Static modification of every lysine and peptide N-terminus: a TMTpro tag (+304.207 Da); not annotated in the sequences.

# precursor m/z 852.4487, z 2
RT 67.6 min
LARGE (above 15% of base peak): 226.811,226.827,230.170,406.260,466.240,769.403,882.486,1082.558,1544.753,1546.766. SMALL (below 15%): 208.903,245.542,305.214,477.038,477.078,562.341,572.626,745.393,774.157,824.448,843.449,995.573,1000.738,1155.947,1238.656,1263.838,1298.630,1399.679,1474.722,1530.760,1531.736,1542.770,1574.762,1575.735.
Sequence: TSEFLLNEYQR
Conf.: 0.99
Mods: only the fixed ones; Theoretical neutral mass: 1702.8851 Da; Precursor error: -1.3 ppm; Cleavages seen: 6 of 10; From protein: DUF4423 domain-containing protein (Bd3758, Q6MH07); Location: 4-14; Protein's organism: Bdellovibrio bacteriovorus; Order taken from the database: S2-E3, N7-E8, Y9-R11
Ion assignments: 305.214 intact tag | 406.260 b(1) | 466.240 y(3) | 769.403 b(4) | 843.449 p-H2O++ | 882.486 b(5) | 995.573 b(6) | 1082.558 y(8) | 1238.656 b(8) | 1298.630 y(10)

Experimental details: Material from Bdellovibrio bacteriovorus HD100 was analysed. Sample details: strain: HD100 and K-12 MG1655; material: cell pellet; genotype: wild type; medium: Ca/HEPES buffer. The peptides result from digestion with trypsin. Measured on Orbitrap Fusion Lumos.